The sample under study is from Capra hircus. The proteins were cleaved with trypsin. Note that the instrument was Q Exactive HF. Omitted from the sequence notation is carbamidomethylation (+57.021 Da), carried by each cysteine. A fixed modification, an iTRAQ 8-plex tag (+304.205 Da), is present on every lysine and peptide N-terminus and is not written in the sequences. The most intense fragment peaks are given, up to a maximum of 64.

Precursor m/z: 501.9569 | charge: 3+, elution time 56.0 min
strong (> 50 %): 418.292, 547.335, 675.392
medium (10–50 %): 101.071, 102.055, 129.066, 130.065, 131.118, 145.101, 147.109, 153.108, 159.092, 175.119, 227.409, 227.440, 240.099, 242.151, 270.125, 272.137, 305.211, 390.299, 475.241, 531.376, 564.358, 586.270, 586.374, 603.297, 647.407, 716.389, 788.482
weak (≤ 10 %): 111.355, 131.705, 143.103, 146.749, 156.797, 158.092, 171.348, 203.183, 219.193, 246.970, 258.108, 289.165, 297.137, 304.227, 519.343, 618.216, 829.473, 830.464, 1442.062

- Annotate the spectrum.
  {"y1+ +R": 175.119, "y2+ +N": 289.165, "y3+ +W": 475.241, "y4+ +Q": 603.297, "y5+ +L": 716.389, "y6+ +I": 829.473, "b1+ +L": 418.292, "b2+ +E": 547.335, "b3+ +Q": 675.392, "b4+ +I": 788.482, "y1-NH3+": 158.092, "y2-NH3+": 272.137, "y4-NH3+": 586.270, "a1+": 390.299, "a2+": 519.343, "a3+": 647.407, "internal EQ-H2O": 240.099, "internal QI": 242.151, "internal EQ": 258.108, "Q immonium": 101.071, "E immonium": 102.055, "W immonium": 159.092, "cleaved tag": 305.211}

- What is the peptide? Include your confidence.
  - LEQILQWNR	high, 99%

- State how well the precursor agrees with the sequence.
  Error in ppm: -1.6 (calculated m/z 501.9577).

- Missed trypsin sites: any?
  Count: 0.

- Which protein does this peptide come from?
  Extended synaptotagmin-1 (A0A8C2N7J3), residues 460 to 468; number of other genes with the same peptide: 1.